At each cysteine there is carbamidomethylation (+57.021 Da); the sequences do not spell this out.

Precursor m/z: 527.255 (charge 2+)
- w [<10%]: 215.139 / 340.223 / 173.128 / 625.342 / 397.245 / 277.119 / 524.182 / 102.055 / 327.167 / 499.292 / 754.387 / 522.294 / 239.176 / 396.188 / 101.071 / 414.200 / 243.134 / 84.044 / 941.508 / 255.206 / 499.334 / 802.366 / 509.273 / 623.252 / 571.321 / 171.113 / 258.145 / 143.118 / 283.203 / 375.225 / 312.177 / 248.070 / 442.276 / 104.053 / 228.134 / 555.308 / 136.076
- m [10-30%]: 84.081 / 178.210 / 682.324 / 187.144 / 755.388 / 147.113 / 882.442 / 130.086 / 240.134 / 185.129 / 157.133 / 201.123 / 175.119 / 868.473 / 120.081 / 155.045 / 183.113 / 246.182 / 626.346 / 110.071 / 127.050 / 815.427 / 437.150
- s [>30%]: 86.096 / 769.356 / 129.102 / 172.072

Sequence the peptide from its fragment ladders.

For the precursor at m/z 527.255 in charge state 2+, the neutral mass is 1052.495 Da.

y ladder as read from the C-terminus, with water plus a proton (19.018) as the base:
y1 147.113: +128.095 = K
y2 246.182: +99.069 = V
y3 375.225: +129.043 = E
y4 522.294: +147.069 = F
y5 682.324: +160.030 = C(+57.02)
y6 769.356: +87.032 = S
y7 882.442: +113.086 = L/I
The gap from the last y ion to the whole peptide (MH+) is 171.06, which corresponds to possibly G + N (order not shown)

These singly charged ions give only part of the sequence: (171.06 Da)LSCFEVK. Read L as L or I.

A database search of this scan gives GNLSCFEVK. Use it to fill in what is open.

171.06 = GN (calculated 171.064)
Calculated mass 1052.496 Da; observed 1052.495 Da.

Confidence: 99%
Peaks accounted for: 84.044 -> Imm-E-H2O, 84.081 -> Imm-K-NH3, 86.096 -> Imm-L/I, 102.055 -> Imm-E, 120.081 -> Imm-F, 129.102 -> y1-H2O, 130.086 -> y1-NH3, 147.113 -> y1, 155.045 -> b2-NH3, 172.072 -> b2, 246.182 -> y2, 375.225 -> y3, 437.150 -> internal CFE, 522.294 -> y4, 524.182 -> internal SCFE, 682.324 -> y5, 769.356 -> y6, 882.442 -> y7